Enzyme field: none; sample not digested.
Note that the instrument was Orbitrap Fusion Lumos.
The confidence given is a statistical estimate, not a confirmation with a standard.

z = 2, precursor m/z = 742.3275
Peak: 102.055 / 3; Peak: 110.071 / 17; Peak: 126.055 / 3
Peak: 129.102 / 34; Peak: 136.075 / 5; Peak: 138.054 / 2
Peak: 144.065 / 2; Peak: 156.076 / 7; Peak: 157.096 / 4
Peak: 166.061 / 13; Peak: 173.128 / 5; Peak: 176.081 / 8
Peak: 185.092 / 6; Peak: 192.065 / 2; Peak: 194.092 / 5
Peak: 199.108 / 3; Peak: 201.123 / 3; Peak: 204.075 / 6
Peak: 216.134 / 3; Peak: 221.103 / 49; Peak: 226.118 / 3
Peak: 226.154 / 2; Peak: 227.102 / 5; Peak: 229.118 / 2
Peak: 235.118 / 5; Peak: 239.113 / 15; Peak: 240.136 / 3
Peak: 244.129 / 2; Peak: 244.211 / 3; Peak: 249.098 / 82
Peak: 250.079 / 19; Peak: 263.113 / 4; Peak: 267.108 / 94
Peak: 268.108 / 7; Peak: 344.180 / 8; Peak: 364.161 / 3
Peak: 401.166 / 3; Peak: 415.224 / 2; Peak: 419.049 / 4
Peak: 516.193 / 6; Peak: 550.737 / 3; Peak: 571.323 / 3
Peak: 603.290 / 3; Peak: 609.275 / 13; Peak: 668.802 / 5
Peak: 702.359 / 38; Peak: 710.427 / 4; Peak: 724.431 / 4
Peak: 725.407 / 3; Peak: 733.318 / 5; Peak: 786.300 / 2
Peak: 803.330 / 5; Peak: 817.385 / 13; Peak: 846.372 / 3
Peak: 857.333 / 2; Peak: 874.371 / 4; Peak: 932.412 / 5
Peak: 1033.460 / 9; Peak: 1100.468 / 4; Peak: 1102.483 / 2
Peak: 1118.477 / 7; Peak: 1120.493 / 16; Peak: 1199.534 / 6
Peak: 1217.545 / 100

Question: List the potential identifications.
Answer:
1) EHPSTDDMRAPEV | 99%

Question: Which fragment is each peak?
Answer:
y11+	1217.545
b2+	267.108
b2-H2O+	249.098
y6+	702.359
immonium H	110.071
y10+	1120.493
a2+	239.113
y11++	609.275
y7+	817.385
y9+	1033.460
y3+	344.180
internal PSTDD	516.193
y11-H2O+	1199.534
internal PS	185.092
y8+	932.412
internal HP	235.118
internal PE	227.102
precursor-H2O++	733.318
y12-H2O++	668.802
internal PS-CO	157.096
internal PE-CO	199.108
a1+	102.055
y5+	571.323
internal PSTD	401.166
b3+	364.161
y10-H2O+	1102.483
y2-H2O+	229.118

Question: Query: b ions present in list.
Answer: b2 and b3.

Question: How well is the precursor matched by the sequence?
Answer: Against the calculated m/z of 742.3277, the error is -0.3 ppm.

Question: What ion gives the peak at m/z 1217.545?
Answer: At m/z 1217.545 the ion is y11+, which denotes the last 11 residues (PSTDDMRAPEV), charge 1+.

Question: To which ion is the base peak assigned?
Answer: The identity of the m/z 1217.545 peak is y11+: the last 11 residues (PSTDDMRAPEV), charge 1+.